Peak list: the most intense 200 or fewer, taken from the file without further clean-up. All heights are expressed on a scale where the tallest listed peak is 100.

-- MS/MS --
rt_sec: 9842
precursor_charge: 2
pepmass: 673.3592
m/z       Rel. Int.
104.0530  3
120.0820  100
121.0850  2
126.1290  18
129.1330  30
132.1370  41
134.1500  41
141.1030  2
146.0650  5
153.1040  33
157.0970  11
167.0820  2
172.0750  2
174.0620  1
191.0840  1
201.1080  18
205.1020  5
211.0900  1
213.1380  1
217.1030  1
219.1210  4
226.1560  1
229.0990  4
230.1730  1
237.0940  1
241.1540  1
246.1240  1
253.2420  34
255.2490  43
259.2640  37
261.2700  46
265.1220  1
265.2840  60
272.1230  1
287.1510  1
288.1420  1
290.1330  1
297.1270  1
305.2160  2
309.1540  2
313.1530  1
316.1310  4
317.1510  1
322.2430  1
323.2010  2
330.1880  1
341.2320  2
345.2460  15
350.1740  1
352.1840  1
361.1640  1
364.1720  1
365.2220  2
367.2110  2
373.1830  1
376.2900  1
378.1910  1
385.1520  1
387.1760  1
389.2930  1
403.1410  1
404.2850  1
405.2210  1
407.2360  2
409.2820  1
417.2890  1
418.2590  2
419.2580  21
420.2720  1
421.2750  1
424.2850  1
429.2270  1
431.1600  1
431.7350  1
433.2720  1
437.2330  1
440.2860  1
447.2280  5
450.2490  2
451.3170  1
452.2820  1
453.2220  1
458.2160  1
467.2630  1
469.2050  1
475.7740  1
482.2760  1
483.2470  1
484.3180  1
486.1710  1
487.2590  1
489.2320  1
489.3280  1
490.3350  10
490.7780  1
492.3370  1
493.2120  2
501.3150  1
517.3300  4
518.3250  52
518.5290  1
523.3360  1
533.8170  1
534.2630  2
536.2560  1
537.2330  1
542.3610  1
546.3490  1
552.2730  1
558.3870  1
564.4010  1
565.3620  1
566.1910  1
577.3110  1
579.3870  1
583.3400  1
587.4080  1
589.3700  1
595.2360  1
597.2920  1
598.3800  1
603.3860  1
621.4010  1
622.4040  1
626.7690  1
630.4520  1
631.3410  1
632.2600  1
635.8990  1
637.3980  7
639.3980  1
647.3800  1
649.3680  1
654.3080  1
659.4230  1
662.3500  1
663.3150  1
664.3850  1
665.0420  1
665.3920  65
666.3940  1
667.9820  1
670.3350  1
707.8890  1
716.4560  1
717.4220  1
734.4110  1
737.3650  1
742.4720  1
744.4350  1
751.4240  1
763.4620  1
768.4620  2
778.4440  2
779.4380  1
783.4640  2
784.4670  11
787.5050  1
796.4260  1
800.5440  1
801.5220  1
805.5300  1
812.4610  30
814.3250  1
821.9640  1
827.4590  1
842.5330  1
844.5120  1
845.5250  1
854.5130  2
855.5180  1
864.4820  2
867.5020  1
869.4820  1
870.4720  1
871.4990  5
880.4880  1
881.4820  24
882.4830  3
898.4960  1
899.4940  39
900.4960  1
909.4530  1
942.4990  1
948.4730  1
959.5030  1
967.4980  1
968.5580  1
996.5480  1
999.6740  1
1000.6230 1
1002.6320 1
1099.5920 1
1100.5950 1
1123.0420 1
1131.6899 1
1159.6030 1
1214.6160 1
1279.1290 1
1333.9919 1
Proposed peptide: [TMTpro]-NVFFSPMSI
How sure: high
Theoretical neutral mass: 1344.7072 Da
Mass error: -2.5 ppm
Intensity explained: 55%
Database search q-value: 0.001
Specificity: one end was not made by the enzyme
Residues whose order the peaks leave open: M7-S8
Annotated peaks: 104.0530 [M immonium] | 120.0820 [F immonium] | 121.0850 [F immonium isotope] | 126.1290 [reporter] | 129.1330 [reporter] | 132.1370 [reporter] | 134.1500 [reporter] | 229.0990 [internal-PM] | 305.2160 [intact tag] | 316.1310 [internal-SPM] | 350.1740 [y3] | 419.2580 [b1] | 447.2280 [y4] | 490.3350 [a2] | 518.3250 [b2] | 534.2630 [y5] | 637.3980 [a3] | 647.3800 [b3-H2O] | 663.3150 [y6-H2O] | 665.3920 [b3] | 666.3940 [b3 isotope] | 784.4670 [a4] | 812.4610 [b4] | 871.4990 [a5] | 881.4820 [b5-H2O] | 882.4830 [b5-H2O isotope] | 899.4940 [b5] | 900.4960 [b5 isotope] | 909.4530 [y8-H2O] | 968.5580 [a6] | 996.5480 [b6] | 1214.6160 [b8]

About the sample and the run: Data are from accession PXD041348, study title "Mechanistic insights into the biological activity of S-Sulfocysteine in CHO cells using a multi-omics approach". Taxonomy: Cricetulus griseus. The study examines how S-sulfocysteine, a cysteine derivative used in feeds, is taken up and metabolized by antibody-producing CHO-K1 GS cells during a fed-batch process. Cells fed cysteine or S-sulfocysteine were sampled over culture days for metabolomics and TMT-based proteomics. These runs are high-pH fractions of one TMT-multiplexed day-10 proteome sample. The sample: run type: fraction series; strain: CHO-K1 GS; material: cells; extract: tryptic peptides, high pH reversed-phase fraction; fraction: fraction 4. Digestion enzyme: trypsin. The experiment used timsTOF Pro as its mass spectrometer.